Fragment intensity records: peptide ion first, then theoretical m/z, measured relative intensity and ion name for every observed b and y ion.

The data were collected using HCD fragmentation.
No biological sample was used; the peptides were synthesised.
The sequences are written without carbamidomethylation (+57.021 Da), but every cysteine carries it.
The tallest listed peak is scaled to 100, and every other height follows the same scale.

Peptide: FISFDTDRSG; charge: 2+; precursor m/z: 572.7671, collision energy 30
261.1598 : 23 [b2]
319.1725 : 6 [y3]
348.1918 : 6 [b3]
434.1994 : 2 [y4]
535.2471 : 13 [y5]
650.2740 : 17 [y6]
797.3424 : 15 [y7]
884.3745 : 100 [y8]
997.4585 : 4 [y9]

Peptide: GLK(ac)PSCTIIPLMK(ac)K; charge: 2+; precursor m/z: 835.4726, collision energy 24
147.1128 : 3 [y1]
171.1128 : 7 [b2]
317.2183 : 6 [y2]
341.2183 : 85 [b3]
448.2588 : 4 [y3]
561.3429 : 1 [y4]
658.3956 : 55 [y5]
665.3671 : 44 [y11++]
685.3338 : 2 [b6]
750.4199 : 34 [y12++]
771.4797 : 10 [y6]
786.3815 : 2 [b7]
884.5638 : 4 [y7]
899.4655 : 4 [b8]
985.6115 : 5 [y8]
1012.5496 : 13 [b9]
1145.6421 : 3 [y9]
1232.6741 : 4 [y10]
1329.7269 : 100 [y11]
1353.7269 : 2 [b12]

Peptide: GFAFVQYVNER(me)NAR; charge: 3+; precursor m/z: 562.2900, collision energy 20
205.0972 : 25 [b2]
276.1343 : 22 [b3]
387.2043 : 2 [y6++]
423.2027 : 8 [b4]
436.7385 : 5 [y7++]
518.2701 : 13 [y8++]
522.2711 : 7 [b5]
582.2994 : 53 [y9++]
631.8336 : 76 [y10++]
705.3679 : 80 [y11++]
740.8864 : 100 [y12++]

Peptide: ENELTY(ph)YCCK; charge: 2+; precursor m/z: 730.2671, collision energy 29
147.1128 : 2 [y1]
244.0928 : 18 [b2]
307.1435 : 13 [y2]
373.1354 : 20 [b3]
467.1741 : 15 [y3]
487.6610 : 11 [y6++]
544.2031 : 9 [y7++]
630.2374 : 37 [y4]
873.2671 : 53 [y5]
974.3148 : 100 [y6]
1087.3988 : 39 [y7]
1216.4414 : 13 [y8]